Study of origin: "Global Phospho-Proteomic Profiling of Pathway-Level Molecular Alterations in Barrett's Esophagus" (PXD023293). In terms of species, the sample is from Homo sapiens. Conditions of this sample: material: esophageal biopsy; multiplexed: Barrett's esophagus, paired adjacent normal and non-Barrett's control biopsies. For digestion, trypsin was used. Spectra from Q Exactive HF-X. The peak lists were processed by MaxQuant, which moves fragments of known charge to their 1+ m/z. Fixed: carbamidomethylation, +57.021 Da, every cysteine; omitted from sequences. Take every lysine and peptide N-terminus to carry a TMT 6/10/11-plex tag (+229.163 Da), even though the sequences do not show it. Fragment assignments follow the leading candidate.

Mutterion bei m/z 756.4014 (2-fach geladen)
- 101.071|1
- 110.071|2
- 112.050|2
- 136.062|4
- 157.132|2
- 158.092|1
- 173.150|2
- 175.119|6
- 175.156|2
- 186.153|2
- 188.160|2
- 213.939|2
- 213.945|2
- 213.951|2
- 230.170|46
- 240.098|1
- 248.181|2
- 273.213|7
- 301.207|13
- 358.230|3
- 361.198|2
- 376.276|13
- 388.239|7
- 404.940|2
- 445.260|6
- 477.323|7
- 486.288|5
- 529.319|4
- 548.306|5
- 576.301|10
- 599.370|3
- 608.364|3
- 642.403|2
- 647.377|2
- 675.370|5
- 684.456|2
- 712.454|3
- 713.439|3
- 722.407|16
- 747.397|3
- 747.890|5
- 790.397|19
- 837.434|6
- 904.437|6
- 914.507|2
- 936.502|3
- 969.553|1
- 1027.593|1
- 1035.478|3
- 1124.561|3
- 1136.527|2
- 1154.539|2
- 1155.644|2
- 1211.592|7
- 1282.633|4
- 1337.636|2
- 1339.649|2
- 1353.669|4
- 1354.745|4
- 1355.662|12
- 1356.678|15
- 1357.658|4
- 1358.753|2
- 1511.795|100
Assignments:
376.276: y1 +K
477.323: y2 +T
608.364: y3 +M
722.407: y4 +N
837.434: y5 +D
936.502: y6 +V
1124.561: y8 +GM
1211.592: y9 +S
301.207: b1 +A
388.239: b2 +S
445.260: b3 +G
576.301: b4 +M
675.370: b5 +V
790.397: b6 +D
904.437: b7 +N
1035.478: b8 +M
1136.527: b9 +T
273.213: a1
548.306: a4
647.377: a5
747.397: p-18^2+
747.890: p-17^2+
1511.795: p
230.170: tag ion
Interpretation: ASGMVDNMTK (prob. 0.99)
Molecular formula: C57[13C]8H112N14[15N]2O20S2
Theoretical neutral mass: 1510.7889 Da
Bonds covered: 9 of 9
Source protein: Leukocyte elastase inhibitor (SERPINB1, P30740)
Taxon: Homo sapiens
Neutral mass: 1510.788 Da
Order taken from the database: none